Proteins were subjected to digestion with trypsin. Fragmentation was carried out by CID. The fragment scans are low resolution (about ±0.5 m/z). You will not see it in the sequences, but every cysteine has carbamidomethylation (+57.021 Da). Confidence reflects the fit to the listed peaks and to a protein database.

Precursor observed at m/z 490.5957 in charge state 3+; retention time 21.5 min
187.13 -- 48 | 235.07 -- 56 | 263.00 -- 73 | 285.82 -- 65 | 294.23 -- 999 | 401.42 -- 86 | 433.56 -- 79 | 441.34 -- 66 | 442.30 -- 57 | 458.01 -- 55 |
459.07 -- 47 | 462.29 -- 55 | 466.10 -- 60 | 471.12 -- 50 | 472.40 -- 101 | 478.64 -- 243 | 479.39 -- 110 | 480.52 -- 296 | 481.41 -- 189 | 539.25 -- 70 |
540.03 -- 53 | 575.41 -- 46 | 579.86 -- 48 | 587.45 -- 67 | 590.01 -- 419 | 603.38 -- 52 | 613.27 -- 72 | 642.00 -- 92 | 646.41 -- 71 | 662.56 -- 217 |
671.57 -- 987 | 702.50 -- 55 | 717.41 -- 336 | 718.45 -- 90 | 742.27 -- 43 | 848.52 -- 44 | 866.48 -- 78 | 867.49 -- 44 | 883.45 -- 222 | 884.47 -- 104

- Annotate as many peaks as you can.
  m/z 587.45: y5
m/z 294.23: y5++
m/z 702.50: y6
m/z 401.42: y7++
m/z 466.10: y8++
m/z 539.25: y9++
m/z 590.01: y10++
m/z 671.57: y11++
m/z 883.45: b7
m/z 662.56: b11++ or y11-H2O++
m/z 884.47: b7 M+1

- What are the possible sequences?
  KYTFEVDVRANK, probability 99%

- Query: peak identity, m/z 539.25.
  m/z 539.25 corresponds to y9++, i.e. the last 9 residues (FEVDVRANK), charge 2+.

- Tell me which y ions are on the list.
  y5, y6, y7, y8, y9, y10 and y11.